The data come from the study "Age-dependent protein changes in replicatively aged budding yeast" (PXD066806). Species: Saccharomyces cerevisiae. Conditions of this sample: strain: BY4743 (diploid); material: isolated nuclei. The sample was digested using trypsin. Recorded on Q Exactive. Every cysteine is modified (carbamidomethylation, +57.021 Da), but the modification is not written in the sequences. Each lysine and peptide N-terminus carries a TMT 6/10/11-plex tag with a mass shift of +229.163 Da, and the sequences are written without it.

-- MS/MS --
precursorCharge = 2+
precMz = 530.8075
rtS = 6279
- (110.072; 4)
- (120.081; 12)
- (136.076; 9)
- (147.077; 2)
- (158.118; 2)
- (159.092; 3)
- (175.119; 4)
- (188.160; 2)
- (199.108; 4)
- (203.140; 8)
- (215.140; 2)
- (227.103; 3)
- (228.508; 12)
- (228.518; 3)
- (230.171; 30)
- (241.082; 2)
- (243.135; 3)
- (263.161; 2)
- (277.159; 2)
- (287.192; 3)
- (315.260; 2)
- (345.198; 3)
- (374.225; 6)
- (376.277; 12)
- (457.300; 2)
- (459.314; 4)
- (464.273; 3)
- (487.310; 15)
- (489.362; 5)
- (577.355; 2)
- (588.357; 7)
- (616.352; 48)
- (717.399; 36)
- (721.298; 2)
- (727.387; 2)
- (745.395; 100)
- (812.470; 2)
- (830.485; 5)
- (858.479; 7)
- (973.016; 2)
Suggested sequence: GSLEEIIA [0.99]
Modified residues: only the fixed ones; Molecular formula: C44[13C]4H82N9[15N]O16; Calculated monoisotopic mass: 1059.6015 Da; Share of listed intensity explained: 73%; Bond coverage: 6 of 7; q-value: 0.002
Fragment matches:
203.14	y2
215.14	int(LE-CO)
230.17	whole tag
243.14	int(LE)
287.19	b1
374.23	b2
459.31	a3
487.31	b3
588.36	a4
616.35	b4
717.40	a5
727.39	b5-H2O
745.40	b5
830.49	a6
858.48	b6